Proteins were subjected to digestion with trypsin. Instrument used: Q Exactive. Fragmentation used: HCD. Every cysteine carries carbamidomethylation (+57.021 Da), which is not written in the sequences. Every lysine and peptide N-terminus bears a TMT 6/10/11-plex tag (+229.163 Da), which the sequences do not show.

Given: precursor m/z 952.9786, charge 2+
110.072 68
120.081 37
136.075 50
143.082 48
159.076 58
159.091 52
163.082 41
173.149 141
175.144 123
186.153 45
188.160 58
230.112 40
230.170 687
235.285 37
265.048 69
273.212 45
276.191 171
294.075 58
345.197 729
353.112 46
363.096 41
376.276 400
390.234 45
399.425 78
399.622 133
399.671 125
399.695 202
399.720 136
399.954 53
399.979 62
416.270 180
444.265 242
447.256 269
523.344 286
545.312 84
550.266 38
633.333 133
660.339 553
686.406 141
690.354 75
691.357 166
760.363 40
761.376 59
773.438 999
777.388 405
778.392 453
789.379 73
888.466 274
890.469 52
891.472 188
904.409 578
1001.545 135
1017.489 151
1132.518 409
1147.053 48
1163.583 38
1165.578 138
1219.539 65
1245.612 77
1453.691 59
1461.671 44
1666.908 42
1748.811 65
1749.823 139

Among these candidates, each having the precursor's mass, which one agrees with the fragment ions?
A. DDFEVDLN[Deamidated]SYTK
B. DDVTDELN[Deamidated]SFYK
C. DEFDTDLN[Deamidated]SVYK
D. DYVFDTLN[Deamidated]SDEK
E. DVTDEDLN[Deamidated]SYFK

E, peptide DVTDEDLN[Deamidated]SYFK.

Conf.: 99%
Peaks accounted for:
ion	m/z
immonium F	120.081
immonium Y	136.075
cleaved tag	230.170
b1	345.197
y1	376.276
a2	416.270
b2	444.265
y2	523.344
b3	545.312
b4	660.339
y3	686.406
y4	773.438
b5	789.379
y5	888.466
b6	904.409
y6	1001.545
b7	1017.489
b8	1132.518
b9	1219.539
y8	1245.612